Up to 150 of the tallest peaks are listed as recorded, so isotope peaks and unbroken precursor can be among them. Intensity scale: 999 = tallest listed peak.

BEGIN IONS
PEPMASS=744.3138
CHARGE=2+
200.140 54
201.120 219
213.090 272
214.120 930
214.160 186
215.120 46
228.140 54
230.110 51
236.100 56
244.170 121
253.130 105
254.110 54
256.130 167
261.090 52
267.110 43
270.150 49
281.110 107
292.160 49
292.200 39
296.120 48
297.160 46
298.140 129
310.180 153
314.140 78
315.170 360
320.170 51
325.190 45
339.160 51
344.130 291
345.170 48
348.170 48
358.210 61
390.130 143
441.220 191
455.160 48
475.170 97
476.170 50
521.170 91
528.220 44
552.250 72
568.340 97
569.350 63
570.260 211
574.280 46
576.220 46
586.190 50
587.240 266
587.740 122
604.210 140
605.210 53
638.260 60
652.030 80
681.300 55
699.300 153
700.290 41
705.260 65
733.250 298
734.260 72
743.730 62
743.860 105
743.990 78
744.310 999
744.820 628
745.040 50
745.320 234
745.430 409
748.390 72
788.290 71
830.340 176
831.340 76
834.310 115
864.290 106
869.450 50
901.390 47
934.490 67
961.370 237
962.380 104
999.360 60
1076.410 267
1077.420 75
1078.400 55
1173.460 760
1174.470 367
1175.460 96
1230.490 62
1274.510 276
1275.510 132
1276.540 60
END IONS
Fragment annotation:
310.18 y2+ +YK
441.22 y3+ +M
570.26 y4+ +E
699.30 y5+ +E
830.34 y6+ +M
961.37 y7+ +M
1076.41 y8+ +D
1173.46 y9+ +P
587.24 y9++
1274.51 y10+ +T
214.12 b2+ +NV
315.17 b3+ +T
552.25 y4-H2O+
681.30 y5-H2O+
297.16 b3-H2O+
298.14 b3-NH3+
744.31 prec++
261.09 int(ME)
344.13 int(PDM)
390.13 int(MEE)
475.17 int(PDMM)
521.17 int(MMEE)
604.21 int(PDMME)
733.25 int(PDMMEE)
476.17 int(PDMM) isotope
587.74 y9++ isotope
605.21 int(PDMME) isotope
734.26 int(PDMMEE) isotope
831.34 y6+ isotope
962.38 y7+ isotope
1077.42 y8+ isotope
1174.47 y9+ isotope
1275.51 y10+ isotope
Putative peptide: NVTPDMMEEMYK
Match confidence: 99%
Monoisotopic mass: 1486.6142 Da
Precursor mass error: -0.8 ppm
Share of listed intensity explained: 59%
Bond coverage: 9 of 11
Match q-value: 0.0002
Observed mass: 1486.613 Da
Cleavage: one end was not made by the enzyme
Stretches of unproven order: N1-V2, Y11-K12

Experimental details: The material is from Rattus norvegicus. Enzyme used for proteolysis: trypsin. The measurements were made on Q Exactive HF-X.